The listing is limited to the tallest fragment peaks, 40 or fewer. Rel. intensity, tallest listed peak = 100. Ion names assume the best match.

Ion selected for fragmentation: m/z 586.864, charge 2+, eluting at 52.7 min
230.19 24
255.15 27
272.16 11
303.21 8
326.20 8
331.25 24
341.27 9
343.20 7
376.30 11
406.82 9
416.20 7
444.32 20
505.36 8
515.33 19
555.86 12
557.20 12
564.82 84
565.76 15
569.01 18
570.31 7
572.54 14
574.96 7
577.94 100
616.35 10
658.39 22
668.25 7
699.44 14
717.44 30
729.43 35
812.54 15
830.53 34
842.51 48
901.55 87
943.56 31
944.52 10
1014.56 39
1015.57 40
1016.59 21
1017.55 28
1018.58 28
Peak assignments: 272.16 y2, 343.20 y3, 658.39 y6, 729.43 y7, 842.51 y8, 444.32 b2, 515.33 b3, 717.44 b5, 830.53 b6, 901.55 b7, 255.15 y2-NH3, 699.44 b5-H2O, 812.54 b6-H2O
Possible sequences:
#1 (tmt)-TLATTLAPR: very high
Molecular formula: C49[13C]4H94N13[15N]O15; Theoretical neutral mass: 1171.7128 Da; Intensity explained: 39%; Bond coverage: 6 of 8; Protein match: HEAT repeat-containing protein 1 (HEATR1, Q9H583); Position in protein: 1812-1820; Neutral mass: 1171.713 Da; Residues the ladder does not order: P8-R9

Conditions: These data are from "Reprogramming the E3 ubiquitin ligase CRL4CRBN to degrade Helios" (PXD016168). The sample was taken from Homo sapiens. The sample: run type: fraction series; strain: Jurkat; material: cells; health: T-cell acute lymphoblastic leukemia cell line; time: 4 hours; tmt channels: vehicle (DMSO) x3, ALV1 1 µM, ALV2 1 µM; fraction: 1. For digestion, trypsin was used. The instrument was Orbitrap Fusion Lumos, and the fragmentation method was CID.